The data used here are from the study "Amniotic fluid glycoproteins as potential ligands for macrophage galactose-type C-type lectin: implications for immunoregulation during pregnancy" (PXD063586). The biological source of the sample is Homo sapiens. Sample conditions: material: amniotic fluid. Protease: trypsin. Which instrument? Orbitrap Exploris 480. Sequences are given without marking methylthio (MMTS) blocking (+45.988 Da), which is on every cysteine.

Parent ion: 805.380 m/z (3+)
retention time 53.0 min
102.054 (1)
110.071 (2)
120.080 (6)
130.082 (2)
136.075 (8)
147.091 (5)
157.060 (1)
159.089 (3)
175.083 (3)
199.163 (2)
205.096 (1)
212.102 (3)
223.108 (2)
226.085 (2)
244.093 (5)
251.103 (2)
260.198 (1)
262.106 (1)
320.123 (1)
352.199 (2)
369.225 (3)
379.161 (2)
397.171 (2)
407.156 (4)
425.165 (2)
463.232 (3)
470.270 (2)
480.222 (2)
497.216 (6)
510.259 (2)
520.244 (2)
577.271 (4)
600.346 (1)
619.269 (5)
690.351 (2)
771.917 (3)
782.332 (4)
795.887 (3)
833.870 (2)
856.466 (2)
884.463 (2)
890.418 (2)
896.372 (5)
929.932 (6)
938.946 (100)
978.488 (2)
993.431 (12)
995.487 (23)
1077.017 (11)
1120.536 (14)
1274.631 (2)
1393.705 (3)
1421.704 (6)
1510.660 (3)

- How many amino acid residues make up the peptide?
  21 residues long.

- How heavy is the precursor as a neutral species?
  With 1.00728 as the proton mass, (m/z − 1.00728) × 3 = 2413.118 Da.

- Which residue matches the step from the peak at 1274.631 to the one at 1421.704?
  The separation is 147.073, consistent with phenylalanine (F) at residue mass 147.068.

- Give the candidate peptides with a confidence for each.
  SSSYLPLRPSEGFPNYCTPPR (99%)

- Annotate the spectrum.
  102.054 immonium E | 120.080 immonium F | 136.075 immonium Y | 157.060 b2-H2O | 205.096 internal GF | 212.102 internal PN | 223.108 internal SY-CO | 244.093 b3-H2O | 251.103 internal SY | 262.106 b3 | 352.199 y3-NH3 | 369.225 y3 | 397.171 a4 | 407.156 b4-H2O | 425.165 b4 | 470.270 y4 | 497.216 y8^2 | 520.244 b5-H2O | 619.269 y5 | 782.332 y6 | 833.870 y14^2 | 890.418 y15^2 | 896.372 y7 | 929.932 y16-H2O^2 | 938.946 y16^2 | 993.431 y8 | 995.487 y17^2 | 1077.017 y18^2 | 1120.536 y19^2 | 1274.631 b12 | 1393.705 a13 | 1421.704 b13 | 1510.660 y13

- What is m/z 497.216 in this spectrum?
  m/z 497.216 is assigned as y8^2, that is, the last 8 residues (PNYCTPPR), charge 2+.

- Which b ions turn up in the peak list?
  b3, b4, b12 and b13.

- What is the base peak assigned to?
  m/z 938.946 is labelled y16^2, which refers to the last 16 residues (PLRPSEGFPNYCTPPR), charge 2+.